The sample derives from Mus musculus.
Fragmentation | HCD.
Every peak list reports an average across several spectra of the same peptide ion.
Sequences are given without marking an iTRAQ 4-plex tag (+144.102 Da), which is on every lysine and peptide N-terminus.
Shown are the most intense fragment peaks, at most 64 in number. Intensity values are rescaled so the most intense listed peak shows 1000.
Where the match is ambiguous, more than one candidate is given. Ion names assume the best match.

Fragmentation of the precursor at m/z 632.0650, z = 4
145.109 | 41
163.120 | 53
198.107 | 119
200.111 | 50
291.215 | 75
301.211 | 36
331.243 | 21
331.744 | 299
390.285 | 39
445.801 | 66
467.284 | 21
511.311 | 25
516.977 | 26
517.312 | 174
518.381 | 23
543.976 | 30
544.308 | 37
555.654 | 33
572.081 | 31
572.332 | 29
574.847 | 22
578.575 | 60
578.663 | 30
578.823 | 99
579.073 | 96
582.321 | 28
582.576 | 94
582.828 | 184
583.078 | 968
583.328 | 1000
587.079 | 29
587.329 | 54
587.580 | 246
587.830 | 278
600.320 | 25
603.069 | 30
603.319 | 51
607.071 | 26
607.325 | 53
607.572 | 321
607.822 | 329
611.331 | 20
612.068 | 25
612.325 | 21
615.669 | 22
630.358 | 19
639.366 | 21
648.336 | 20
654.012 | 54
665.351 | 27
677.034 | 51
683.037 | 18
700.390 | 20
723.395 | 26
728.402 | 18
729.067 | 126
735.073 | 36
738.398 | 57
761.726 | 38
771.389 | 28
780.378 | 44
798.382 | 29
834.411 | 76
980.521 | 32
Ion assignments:
ion	m/z
y1+ +K	291.215
y2+ +V	390.285
y3++ +K	331.744
y5++ +LD	445.801
y7++ +EE	574.847
y8++ +E	639.366
y9+++ +K	517.312
y10+++ +D	555.654
b1+ +R	301.211
y8-H2O++	630.358
b3-H3PO4+	467.284
parent-H3PO4++++	607.572
cleaved tag	145.109
parent-H3PO4++++ isotope	607.822
Peptide call: RPS[Phospho]ES[Phospho]DKEEELDKVK [secure, 99%]
Chemical formula: C90[13C]12H175N25[15N]4O40P2
Theoretical neutral mass: 2524.2310 Da
Backbone bonds with an ion: 9 of 14
From protein: A-kinase anchor protein 12 (Akap12, Q9WTQ5)
Protein positions: 611-625
Taxon: Mus musculus
Order not fixed by the main ion series: P2-S5, L11-D12